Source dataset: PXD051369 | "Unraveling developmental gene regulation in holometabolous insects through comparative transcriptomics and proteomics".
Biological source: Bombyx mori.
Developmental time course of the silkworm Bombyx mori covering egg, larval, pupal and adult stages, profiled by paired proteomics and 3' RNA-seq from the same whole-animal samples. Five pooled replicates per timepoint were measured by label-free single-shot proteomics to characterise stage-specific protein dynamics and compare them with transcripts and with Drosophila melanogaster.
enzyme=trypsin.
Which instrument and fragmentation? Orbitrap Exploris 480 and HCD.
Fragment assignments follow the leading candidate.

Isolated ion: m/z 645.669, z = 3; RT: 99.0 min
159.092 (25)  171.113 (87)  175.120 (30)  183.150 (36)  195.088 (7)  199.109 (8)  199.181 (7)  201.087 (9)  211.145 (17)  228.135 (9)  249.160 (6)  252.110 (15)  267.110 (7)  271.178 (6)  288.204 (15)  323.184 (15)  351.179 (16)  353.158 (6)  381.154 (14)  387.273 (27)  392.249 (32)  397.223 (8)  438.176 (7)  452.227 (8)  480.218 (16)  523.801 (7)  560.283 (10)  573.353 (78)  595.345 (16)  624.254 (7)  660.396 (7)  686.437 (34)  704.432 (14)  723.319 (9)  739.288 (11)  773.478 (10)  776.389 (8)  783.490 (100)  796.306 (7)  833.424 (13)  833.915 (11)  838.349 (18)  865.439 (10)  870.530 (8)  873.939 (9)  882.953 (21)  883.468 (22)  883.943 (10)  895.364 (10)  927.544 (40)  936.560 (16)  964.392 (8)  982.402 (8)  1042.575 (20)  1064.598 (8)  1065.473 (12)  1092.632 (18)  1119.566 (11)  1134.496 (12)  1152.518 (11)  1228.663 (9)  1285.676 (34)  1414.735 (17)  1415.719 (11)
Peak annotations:
- 175.120: y(1)
- 288.204: y(2)
- 387.273: y(3)
- 573.353: y(4)
- 686.437: y(5)
- 783.490: y(6)
- 392.249: y(6)++
- 870.530: y(7)
- 927.544: y(8)
- 1042.575: y(9)
- 1228.663: y(10)
- 1285.676: y(11)
- 776.389: y(13)++
- 833.424: y(15)++
- 882.953: y(16)++
- 171.113: b(2)
- 1065.473: b(11)
- 1152.518: b(12)
- 271.178: y(2)-NH3
- 873.939: y(16)-H2O++
- 1134.496: b(12)-H2O
- 183.150: internal PL-CO
- 195.088: internal GH
- 211.145: internal PL
- 252.110: internal GGH
- 267.110: internal HE
- 351.179: internal VGGH
- 381.154: internal GGHE
- 397.223: internal PLW
- 159.092: W immonium
First choice: AVVGGHEGWDGSPLWVIR (prob. 0.99)
PTMs: none
Theoretical neutral mass: 1933.9799 Da
Cleavages seen: 14 of 17
Protein match: Farnesoic acid O-methyltransferase (101739569, A0A8R1WEW3)
Location: 118-135
Organism: Bombyx mori
Order not fixed by the main ion series: A1-V2, H6-E7
Probable co-eluting peptide: AGVQYILDSVVK [z=2] - b(3) 228.135, y(6) 660.396, y(7) 773.478, y(9) 1064.598